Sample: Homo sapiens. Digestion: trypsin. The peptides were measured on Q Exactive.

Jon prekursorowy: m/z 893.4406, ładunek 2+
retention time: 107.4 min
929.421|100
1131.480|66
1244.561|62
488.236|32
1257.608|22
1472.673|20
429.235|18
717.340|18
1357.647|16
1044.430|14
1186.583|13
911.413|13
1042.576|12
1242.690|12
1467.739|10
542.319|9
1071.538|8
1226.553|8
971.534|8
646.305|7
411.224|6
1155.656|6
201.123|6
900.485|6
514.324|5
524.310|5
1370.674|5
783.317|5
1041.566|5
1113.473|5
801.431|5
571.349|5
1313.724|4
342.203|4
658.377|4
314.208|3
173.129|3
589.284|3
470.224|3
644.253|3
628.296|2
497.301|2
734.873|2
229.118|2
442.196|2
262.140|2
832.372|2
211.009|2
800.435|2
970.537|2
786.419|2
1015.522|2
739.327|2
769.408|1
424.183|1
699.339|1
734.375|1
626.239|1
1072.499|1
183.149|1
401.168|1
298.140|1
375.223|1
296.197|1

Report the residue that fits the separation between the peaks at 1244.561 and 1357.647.
Difference 113.086, in line with leucine or isoleucine (L/I) (residue mass 113.084).

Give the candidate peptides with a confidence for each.
1. SLLDIISDPDAGTPEDK (0.99)

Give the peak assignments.
173.129 is a2; 201.123 is b2; 229.118 is internal-LD; 262.140 is y2; 296.197 is b3-H2O; 314.208 is b3; 342.203 is internal-LLD; 411.224 is b4-H2O; 429.235 is b4; 442.196 is internal-PDAGT; 470.224 is y4-H2O; 488.236 is y4; 514.324 is a5; 524.310 is b5-H2O; 542.319 is b5; 589.284 is y5; 628.296 is y6-H2O; 646.305 is y6; 717.340 is y7; 832.372 is y8; 911.413 is y9-H2O; 929.421 is y9; 1113.473 is y11-H2O; 1131.480 is y11; 1226.553 is y12-H2O; 1244.561 is y12; 1357.647 is y13; 1472.673 is y14